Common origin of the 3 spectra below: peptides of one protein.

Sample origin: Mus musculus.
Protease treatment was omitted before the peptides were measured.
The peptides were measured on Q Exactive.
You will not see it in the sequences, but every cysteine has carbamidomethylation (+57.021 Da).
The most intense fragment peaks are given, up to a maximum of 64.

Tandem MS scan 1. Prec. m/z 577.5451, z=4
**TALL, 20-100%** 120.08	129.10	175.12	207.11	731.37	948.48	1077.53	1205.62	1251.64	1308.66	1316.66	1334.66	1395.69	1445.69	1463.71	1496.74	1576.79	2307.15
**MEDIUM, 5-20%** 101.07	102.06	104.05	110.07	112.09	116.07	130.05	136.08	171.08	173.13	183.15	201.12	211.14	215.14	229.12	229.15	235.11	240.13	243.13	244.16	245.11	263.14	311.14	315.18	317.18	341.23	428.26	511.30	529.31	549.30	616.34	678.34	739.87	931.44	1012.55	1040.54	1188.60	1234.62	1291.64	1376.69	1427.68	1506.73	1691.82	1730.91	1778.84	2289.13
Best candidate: RLASTSDIEEKENRESSSLR (prob. 0.99)
Assignments: imm(E) (102.06) | imm(R-17) (112.09) | int(SL-28) (173.13) | y1 (175.12) | int(SL) (201.12) | int(IE-28) (215.14) | int(DI) (229.12) | int(IE) (243.13) | b3 (341.23) | b4 (428.26) | b5-18 (511.30) | b5 (529.31) | y5 (549.30) | b6 (616.34) | y6 (678.34) | b7 (731.37) | y8 (948.48) | y9 (1077.53) | y10-17 (1188.60) | y10 (1205.62) | y11-18 (1316.66) | y11 (1334.66) | y12-18 (1445.69) | y12 (1463.71) | y13 (1576.79) | y14 (1691.82) | y15 (1778.84) | prec (2307.15)
Likely co-fragmented peptide: SFTSGPGARISSSSFSR/3 at m/z 577.62, with b2 (235.11) | y12 (1251.64) | y13 (1308.66) | y14 (1395.69) | y15 (1496.74)

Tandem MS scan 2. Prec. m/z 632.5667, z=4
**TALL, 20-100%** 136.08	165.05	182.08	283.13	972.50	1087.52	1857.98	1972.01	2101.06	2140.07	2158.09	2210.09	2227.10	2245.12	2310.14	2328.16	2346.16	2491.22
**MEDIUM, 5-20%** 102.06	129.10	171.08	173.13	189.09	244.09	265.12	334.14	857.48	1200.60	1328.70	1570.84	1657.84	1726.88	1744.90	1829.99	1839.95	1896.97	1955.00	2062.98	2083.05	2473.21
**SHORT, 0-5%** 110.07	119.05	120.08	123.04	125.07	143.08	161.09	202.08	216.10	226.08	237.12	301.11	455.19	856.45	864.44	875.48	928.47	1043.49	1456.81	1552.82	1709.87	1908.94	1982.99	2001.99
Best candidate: TRRKWEDDLKKNSSINEGSTY (prob. 0.99)
Assignments: imm(E) (102.06) | imm(Y) (136.08) | int(ST-28) (161.09) | int(ST-18) (171.08) | y1 (182.08) | int(ST) (189.09) | int(NS) (202.08) | int(NE-28) (216.10) | int(NE-18) (226.08) | int(NE) (244.09) | y2-18 (265.12) | y2 (283.13) | int(NEG) (301.11) | b6 (857.48) | b14-17^2 (864.44) | b7 (972.50) | b8 (1087.52) | b9 (1200.60) | b10 (1328.70) | b11 (1456.81) | b12-18 (1552.82) | b12 (1570.84) | b14-18 (1726.88) | b14 (1744.90) | a15 (1829.99) | b15-18 (1839.95) | b15 (1857.98) | b16-17 (1955.00) | b16 (1972.01) | b17-18 (2083.05) | b17 (2101.06) | b18-18 (2140.07) | b18 (2158.09) | b19-18 (2227.10) | b19 (2245.12) | b20-18 (2328.16) | b20 (2346.16)

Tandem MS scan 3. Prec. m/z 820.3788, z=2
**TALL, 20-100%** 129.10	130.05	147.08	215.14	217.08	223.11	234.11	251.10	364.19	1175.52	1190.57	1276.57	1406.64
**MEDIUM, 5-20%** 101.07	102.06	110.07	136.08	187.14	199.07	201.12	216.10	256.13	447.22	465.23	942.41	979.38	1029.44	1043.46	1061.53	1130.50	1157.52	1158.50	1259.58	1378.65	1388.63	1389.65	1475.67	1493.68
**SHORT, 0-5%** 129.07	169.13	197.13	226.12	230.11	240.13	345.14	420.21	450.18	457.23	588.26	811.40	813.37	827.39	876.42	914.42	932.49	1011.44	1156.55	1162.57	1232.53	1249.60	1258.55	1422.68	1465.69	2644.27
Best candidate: SYLTPVRDEESESQ (prob. 0.99)
Assignments: imm(E) (102.06) | y1-18 (129.07) | y1-17 (130.05) | imm(Y) (136.08) | y1 (147.08) | int(PV-28) (169.13) | int(LT-28) (187.14) | int(PV) (197.13) | int(LT) (215.14) | y2-18 (216.10) | y2-17 (217.08) | a2 (223.11) | y2 (234.11) | b2 (251.10) | y3-18 (345.14) | b3 (364.19) | b4-18 (447.22) | y4 (450.18) | b4 (465.23) | y10^2 (588.26) | b8 (932.49) | b9 (1061.53) | y10-18 (1157.52) | y10-17 (1158.50) | a10 (1162.57) | y10 (1175.52) | b10 (1190.57) | y11-18 (1258.55) | b11-18 (1259.58) | y11 (1276.57) | a12 (1378.65) | b12-18 (1388.63) | y12 (1389.65) | b12 (1406.64) | a13 (1465.69) | b13-18 (1475.67) | b13 (1493.68)

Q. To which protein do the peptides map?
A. Protein phosphatase 1 regulatory subunit 12A (Ppp1r12a, Q9DBR7).

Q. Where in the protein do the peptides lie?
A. RLASTSDIEEKENRESSSLR (504-523), TRRKWEDDLKKNSSINEGSTY (529-549), SYLTPVRDEESESQ (666-679).

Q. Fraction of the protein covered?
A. Residues covered: 55; residues in the protein: 1029; coverage: 5%.